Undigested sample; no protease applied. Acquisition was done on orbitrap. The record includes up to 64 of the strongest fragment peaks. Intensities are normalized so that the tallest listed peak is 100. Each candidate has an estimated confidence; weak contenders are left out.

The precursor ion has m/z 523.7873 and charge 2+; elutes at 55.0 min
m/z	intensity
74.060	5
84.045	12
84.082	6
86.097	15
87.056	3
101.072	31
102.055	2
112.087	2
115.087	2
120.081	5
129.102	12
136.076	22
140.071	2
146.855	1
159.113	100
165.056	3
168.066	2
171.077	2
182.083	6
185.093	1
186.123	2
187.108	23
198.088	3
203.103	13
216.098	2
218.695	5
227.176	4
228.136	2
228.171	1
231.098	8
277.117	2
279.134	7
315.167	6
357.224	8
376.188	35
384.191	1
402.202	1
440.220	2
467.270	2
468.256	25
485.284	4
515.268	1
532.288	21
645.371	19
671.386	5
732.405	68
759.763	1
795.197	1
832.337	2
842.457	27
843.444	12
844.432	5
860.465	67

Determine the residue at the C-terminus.
Y, tyrosine.

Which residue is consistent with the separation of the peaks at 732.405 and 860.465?
A residue mass of 128.059, that of glutamine (Q), matches the observed gap of 128.060.

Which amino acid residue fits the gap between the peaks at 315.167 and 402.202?
The residue mass of serine (S) is 87.032, which matches the gap of 87.035.

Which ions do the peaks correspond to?
182.083: y1, 279.134: y2, 376.188: y3, 532.288: y4, 645.371: y5, 732.405: y6, 860.465: y7, 187.108: b2, 315.167: b3, 402.202: b4, 671.386: b6, 842.457: y7-18, 843.444: y7-17, 384.191: b4-18, 159.113: a2, 515.268: precursor-17(2+), 198.088: internal QS-18, 216.098: internal QS, 228.136: internal VQ, 357.224: internal SIR, 485.284: internal QSIR, 84.045: imm(Q-17), 86.097: imm(L/I), 101.072: imm(Q), 112.087: imm(R-17), 136.076: imm(Y)

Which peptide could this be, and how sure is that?
SVQSIRPPY 99%

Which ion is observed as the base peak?
The ion a2 gives the peak at m/z 159.113; it corresponds to the first 2 residues (SV), charge 1+, minus CO.

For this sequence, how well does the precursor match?
Computed m/z 523.7851, giving +4.2 ppm error.

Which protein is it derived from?
Nuclear receptor coactivator 3 (NCOA3, Q9Y6Q9), residues 844 to 852.

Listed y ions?
y1, y2, y3, y4, y5, y6 and y7.